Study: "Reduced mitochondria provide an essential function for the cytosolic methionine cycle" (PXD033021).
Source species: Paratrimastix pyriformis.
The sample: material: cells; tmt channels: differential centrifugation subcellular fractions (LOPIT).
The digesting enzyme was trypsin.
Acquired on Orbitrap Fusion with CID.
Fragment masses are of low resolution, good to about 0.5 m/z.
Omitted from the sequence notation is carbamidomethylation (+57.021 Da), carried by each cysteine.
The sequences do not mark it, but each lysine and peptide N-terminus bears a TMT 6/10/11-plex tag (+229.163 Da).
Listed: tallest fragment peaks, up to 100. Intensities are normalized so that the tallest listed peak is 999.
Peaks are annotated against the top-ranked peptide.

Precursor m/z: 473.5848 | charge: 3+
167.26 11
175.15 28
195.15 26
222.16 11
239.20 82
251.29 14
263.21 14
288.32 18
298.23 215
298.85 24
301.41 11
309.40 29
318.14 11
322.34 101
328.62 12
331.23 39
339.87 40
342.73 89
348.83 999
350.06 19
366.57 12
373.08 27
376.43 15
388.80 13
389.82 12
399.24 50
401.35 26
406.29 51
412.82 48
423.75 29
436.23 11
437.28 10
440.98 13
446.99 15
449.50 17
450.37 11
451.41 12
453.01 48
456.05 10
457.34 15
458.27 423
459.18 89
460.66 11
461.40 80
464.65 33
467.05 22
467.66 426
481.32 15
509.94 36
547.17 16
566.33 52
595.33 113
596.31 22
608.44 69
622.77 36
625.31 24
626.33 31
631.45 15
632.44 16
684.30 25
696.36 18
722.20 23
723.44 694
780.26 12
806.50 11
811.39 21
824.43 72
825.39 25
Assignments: 175.15 y1 +R, 401.35 y3 +LI, 458.27 y4 +G, 595.33 y5 +H, 298.23 y5++, 348.83 y6++ +T, 811.39 y7 +N[Deamidated], 406.29 y7++, 461.40 b2 +AC, 608.44 b3 +F, 723.44 b4 +N[Deamidated], 824.43 b5 +T, 412.82 b5++, 509.94 b7++ +HG, 566.33 b8++ +L, 467.66 prec-H2O+++, 459.18 y4 M+1, 596.31 y5 M+1, 825.39 b5 M+1
Shortlist:
1. ACFN[Deamidated]THGLIR, 0.99
Formula: C59[13C]4H100N17[15N]O17S; Monoisotopic mass: 1417.7339 Da; Mass error: -0.9 ppm; Cleavages seen: 8 of 9; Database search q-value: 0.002